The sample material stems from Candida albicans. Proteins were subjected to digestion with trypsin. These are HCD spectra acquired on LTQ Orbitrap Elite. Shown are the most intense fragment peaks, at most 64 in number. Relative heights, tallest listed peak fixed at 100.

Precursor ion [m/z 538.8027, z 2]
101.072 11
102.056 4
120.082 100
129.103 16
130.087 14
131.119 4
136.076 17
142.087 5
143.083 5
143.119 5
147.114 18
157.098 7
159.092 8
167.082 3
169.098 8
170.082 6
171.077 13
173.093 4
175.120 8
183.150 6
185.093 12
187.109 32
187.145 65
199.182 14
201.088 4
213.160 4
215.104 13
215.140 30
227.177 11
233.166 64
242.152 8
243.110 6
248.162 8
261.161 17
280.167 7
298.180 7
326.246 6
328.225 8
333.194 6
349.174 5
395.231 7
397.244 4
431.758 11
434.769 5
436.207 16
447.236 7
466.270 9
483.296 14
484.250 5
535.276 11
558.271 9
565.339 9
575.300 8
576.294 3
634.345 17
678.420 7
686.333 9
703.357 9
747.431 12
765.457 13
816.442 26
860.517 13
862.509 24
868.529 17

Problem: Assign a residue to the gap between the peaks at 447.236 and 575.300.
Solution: The gap equals 128.064 and corresponds to glutamine (Q), which has a residue mass of 128.059.

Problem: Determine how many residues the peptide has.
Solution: 8 amino acid residues.

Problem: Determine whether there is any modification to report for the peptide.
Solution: No modifications to list.

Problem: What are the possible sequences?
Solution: FILQQNWK [0.99]

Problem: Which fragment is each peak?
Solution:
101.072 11 Q immonium
102.056 4 unknown
120.082 100 F immonium
129.103 16 y1-H2O
130.087 14 y1-NH3
131.119 4 unknown
136.076 17 unknown
142.087 5 unknown
143.083 5 unknown
143.119 5 unknown
147.114 18 y1
157.098 7 unknown
159.092 8 W immonium
167.082 3 unknown
169.098 8 unknown
170.082 6 unknown
171.077 13 unknown
173.093 4 unknown
175.120 8 unknown
183.150 6 unknown
185.093 12 unknown
187.109 32 unknown
187.145 65 unknown
199.182 14 unknown
201.088 4 unknown
213.160 4 unknown
215.104 13 unknown
215.140 30 unknown
227.177 11 unknown
233.166 64 a2
242.152 8 unknown
243.110 6 unknown
248.162 8 unknown
261.161 17 b2
280.167 7 unknown
298.180 7 unknown
326.246 6 unknown
328.225 8 unknown
333.194 6 y2
349.174 5 unknown
395.231 7 unknown
397.244 4 unknown
431.758 11 unknown
434.769 5 unknown
436.207 16 unknown
447.236 7 y3
466.270 9 unknown
483.296 14 int(ILQQ)
484.250 5 unknown
535.276 11 unknown
558.271 9 y4-NH3
565.339 9 unknown
575.300 8 y4
576.294 3 unknown
634.345 17 unknown
678.420 7 unknown
686.333 9 y5-NH3
703.357 9 y5
747.431 12 unknown
765.457 13 unknown
816.442 26 y6
860.517 13 unknown
862.509 24 unknown
868.529 17 unknown
Probably mixed in: TLLIVVSSDK, 2+, precursor 537.83. Ions: b2 215.140, b3 328.225, y3 349.174, y4 436.207, y5 535.276, y6 634.345, y7 747.431, y8 860.517